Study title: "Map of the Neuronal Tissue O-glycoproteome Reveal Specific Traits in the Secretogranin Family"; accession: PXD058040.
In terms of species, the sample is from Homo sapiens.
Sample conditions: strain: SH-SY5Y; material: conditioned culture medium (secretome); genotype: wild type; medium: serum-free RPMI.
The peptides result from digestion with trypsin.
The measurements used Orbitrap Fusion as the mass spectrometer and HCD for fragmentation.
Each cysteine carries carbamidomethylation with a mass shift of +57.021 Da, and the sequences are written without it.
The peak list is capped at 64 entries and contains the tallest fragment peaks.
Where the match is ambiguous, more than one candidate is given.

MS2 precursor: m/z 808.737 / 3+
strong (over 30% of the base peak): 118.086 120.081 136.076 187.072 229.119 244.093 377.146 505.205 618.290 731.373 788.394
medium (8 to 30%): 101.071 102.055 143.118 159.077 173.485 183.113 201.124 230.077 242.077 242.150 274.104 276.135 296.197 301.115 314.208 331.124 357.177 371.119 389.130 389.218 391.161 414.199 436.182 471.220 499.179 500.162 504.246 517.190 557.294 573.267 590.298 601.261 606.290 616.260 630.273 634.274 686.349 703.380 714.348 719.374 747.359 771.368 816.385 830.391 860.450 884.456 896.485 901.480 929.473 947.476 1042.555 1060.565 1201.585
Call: NDFQLIGIQDGYLSLLQDSGEV
Assignment confidence: firm, 99%
Mods: none; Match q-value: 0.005; Termini: one end was not made by the enzyme; Order not fixed by the main ion series: N1-D2, Q9-G11, S14-L15, Q17-E21
Peak labels:
- 101.071: immonium Q
- 102.055: immonium E
- 118.086: y1
- 120.081: immonium F
- 136.076: immonium Y
- 159.077: GE-CO internal
- 183.113: LS-H2O internal
- 187.072: GE internal
- 201.124: LS internal
- 229.119: y2-H2O
- 230.077: b2
- 242.150: QL internal
- 244.093: QD internal
- 274.104: SGE internal
- 276.135: FQ internal
- 296.197: LSL-H2O internal
- 301.115: QDG internal
- 314.208: LSL internal
- 331.124: QDS internal
- 357.177: IQD internal
- 377.146: b3
- 389.130: DSGE internal
- 389.218: FQL internal
- 391.161: DFQ internal
- 414.199: GIQD internal
- 504.246: DFQL internal
- 505.205: b4
- 590.298: a5
- 601.261: b5-NH3
- 616.260: y6-H2O
- 618.290: b5
- 634.274: y6
- 703.380: a6
- 714.348: b6-NH3
- 731.373: b6
- 747.359: y7
- 771.368: b7-NH3
- 788.394: b7
- 884.456: b8-NH3
- 901.480: b8
- 947.476: y9
- 1042.555: y10-H2O
- 1060.565: y10
- 1201.585: b11